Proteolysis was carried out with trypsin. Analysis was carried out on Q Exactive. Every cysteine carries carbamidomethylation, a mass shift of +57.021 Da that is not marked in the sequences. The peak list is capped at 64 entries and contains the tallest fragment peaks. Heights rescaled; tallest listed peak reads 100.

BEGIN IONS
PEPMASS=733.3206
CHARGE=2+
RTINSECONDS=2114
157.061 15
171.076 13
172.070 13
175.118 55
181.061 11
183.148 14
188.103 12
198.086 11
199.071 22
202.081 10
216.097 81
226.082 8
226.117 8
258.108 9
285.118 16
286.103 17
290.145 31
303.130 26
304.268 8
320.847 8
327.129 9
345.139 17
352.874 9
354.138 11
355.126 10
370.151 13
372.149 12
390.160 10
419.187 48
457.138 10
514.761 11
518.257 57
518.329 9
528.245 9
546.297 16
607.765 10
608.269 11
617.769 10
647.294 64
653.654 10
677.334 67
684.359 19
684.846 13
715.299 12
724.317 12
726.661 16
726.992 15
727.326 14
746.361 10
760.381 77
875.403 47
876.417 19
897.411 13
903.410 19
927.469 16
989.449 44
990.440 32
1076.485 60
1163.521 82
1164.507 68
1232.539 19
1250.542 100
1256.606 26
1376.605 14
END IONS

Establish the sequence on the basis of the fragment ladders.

The precursor is at m/z 733.3206, its charge is 2+, and its neutral mass is 1464.627 Da.

y ions in order from the C-terminus, measured from water plus a proton (19.018):
y1 175.118: +156.100 = R
y2 290.145: +115.027 = D
y3 419.187: +129.042 = E
y4 518.257: +99.070 = V
y5 647.294: +129.037 = E
y6 760.381: +113.087 = L/I
y7 875.403: +115.022 = D
y8 989.449: +114.046 = N
y9 1076.485: +87.036 = S
y10 1163.521: +87.036 = S
y11 1250.542: +87.021 = S
Step from the final y ion to the whole peptide (MH+): 215.09 = maybe N + T, or Q + S; order not shown

In the b series, reading runs from the N-terminus and begins at a proton (1.007):
b2 216.097: +215.090 = maybe N + T, or Q + S; order not shown
b3 303.130: +87.033 = S
b4 390.160: +87.030 = S

So far the sequence reads [215.090 Da]SSSNDLEVEDR, with masses in place of the unread parts. Read L as L or I.

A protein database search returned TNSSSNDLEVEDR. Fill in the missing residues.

215.090 Da is TN, whose residues add up to 215.091.
Total: 1464.633 Da calculated, 1464.627 Da from the precursor.

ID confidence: 99%
Assigned peaks:
| m/z | ion |
|---|---|
| 175.118 | y1 |
| 290.145 | y2 |
| 419.187 | y3 |
| 518.257 | y4 |
| 647.294 | y5 |
| 760.381 | y6 |
| 875.403 | y7 |
| 989.449 | y8 |
| 1076.485 | y9 |
| 1163.521 | y10 |
| 1250.542 | y11 |
| 216.097 | b2 |
| 303.130 | b3 |
| 390.160 | b4 |
| 1232.539 | y11-H2O |
| 198.086 | b2-H2O |
| 199.071 | b2-NH3 |
| 285.118 | b3-H2O |
| 286.103 | b3-NH3 |
| 372.149 | b4-H2O |
| 188.103 | a2 |
| 724.317 | parent-H2O++ |
| 202.081 | internal NS |